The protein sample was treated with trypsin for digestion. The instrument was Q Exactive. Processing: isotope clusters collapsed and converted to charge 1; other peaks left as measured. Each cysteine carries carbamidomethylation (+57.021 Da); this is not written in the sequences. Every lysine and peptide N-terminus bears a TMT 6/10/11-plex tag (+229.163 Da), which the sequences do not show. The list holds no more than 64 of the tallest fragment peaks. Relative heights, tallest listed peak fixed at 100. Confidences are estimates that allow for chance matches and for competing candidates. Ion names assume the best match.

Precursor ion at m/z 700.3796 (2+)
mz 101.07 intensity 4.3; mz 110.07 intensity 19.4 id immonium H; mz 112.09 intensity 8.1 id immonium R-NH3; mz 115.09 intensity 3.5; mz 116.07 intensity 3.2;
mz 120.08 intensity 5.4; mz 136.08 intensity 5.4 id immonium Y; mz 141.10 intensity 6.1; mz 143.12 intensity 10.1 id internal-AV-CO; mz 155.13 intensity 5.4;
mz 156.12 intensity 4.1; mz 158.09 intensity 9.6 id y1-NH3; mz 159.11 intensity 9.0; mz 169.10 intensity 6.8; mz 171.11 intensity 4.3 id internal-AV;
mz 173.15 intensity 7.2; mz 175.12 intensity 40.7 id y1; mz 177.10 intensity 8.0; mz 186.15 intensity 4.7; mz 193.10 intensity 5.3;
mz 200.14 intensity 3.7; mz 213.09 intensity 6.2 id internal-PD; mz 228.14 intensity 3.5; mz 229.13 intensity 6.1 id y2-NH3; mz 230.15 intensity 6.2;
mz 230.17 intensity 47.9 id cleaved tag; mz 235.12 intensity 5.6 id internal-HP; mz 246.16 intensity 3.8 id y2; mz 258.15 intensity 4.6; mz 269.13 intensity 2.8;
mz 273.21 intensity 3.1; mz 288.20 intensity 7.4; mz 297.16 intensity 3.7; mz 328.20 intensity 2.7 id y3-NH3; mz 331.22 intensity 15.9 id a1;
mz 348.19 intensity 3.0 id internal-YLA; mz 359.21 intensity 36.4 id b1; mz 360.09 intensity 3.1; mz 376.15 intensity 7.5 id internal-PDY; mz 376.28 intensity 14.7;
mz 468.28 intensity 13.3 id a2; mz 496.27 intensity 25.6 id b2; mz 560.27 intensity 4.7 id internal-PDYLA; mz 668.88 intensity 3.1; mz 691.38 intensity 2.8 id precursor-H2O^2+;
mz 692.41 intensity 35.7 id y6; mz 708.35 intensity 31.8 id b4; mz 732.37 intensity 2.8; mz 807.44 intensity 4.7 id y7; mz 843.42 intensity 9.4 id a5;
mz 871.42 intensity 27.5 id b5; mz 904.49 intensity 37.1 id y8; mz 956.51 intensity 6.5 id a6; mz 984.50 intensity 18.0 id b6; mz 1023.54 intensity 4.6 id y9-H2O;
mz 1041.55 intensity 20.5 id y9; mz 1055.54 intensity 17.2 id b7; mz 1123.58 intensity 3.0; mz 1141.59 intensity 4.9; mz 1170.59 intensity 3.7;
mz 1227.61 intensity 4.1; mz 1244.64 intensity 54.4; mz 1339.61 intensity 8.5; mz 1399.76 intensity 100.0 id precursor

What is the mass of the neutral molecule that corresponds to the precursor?
1398.745 Da [(m/z − 1.00728) × 2].

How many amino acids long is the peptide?
Residue count: 10.

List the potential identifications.
EHPDYLAVAR
ID confidence: 99%
Close rivals: n/a

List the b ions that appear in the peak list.
b1, b2, b4, b5, b6 and b7.

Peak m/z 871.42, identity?
The identity of the m/z 871.42 peak is b5: the first 5 residues (EHPDY), charge 1+.

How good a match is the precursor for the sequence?
The calculated value is m/z 700.3802, and the resulting error is -0.9 ppm.

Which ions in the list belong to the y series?
y1, y2, y6, y7, y8 and y9.